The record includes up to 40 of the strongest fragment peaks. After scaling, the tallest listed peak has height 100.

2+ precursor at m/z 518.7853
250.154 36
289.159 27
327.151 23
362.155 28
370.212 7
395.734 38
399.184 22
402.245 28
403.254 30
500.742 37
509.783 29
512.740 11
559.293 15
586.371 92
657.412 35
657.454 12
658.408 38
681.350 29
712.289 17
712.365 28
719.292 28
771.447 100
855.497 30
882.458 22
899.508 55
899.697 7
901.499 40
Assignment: HQNAIALNR
Match confidence: confident, 99%
Modified residues: none
Molecular formula: C43H73N17O13
Calculated monoisotopic mass: 1035.5574 Da
Error: -1.3 ppm
Matched intensity: 46%
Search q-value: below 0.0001
Stretches of unproven order: I5-A6, N8-R9
Identified fragments: 771.447 y7, 586.371 y5, 899.508 y8, 657.412 y6, 509.783 precursor-H2O^2+, 402.245 y3, 362.155 b3-H2O, 289.159 y2, 370.212 int NAIA

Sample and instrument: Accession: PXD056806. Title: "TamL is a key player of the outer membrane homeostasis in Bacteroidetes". Origin (species): Flavobacterium johnsoniae. Experimental condition: medium: CYE medium. Protein digestion was performed with trypsin. Mass spectrometer used: timsTOF Pro.